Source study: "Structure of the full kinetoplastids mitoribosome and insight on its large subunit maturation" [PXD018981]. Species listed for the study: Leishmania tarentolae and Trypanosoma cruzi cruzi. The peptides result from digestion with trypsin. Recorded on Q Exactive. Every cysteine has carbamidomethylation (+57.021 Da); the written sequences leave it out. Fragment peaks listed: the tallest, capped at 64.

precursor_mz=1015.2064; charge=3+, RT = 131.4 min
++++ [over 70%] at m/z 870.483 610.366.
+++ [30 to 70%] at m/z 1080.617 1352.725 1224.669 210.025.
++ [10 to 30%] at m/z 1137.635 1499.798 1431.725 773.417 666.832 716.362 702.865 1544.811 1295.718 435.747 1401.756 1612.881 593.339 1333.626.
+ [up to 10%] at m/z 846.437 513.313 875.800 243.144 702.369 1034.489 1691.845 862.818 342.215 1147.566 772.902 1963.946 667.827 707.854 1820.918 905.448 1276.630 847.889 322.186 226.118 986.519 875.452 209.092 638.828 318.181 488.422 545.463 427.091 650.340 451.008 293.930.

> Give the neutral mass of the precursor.
3042.597 Da, from (m/z − 1.00728) × 3.

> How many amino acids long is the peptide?
Number of residues: 27.

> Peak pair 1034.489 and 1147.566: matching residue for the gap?
The distance between the peaks is 113.077, which fits the residue mass of leucine or isoleucine (L/I), 113.084.

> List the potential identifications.
NKVYDREELQGVLFGASGPLPYPPLQR
Match probability: 99%

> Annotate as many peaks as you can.
870.483	y7
610.366	y5
1080.617	y9
1352.725	y13
1224.669	y11
1137.635	y10
1499.798	y14
1431.725	b12
773.417	y6
666.832	b11²⁺
716.362	b12²⁺
1544.811	b13
1295.718	y12
435.747	y7²⁺
1612.881	y15
593.339	y5-NH3
846.437	b14²⁺
513.313	y4
243.144	b2
1034.489	b8
1691.845	b14
342.215	b3
1147.566	b9
772.902	b13²⁺
707.854	b12-NH3²⁺
905.448	b7
226.118	b2-NH3
318.181	int LFG

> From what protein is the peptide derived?
Uncharacterized protein (C4B63_21g41, A0A2V2VGP1, Trypanosoma cruzi), residues 148 to 174; the same sequence is also encoded elsewhere (other genes: 1).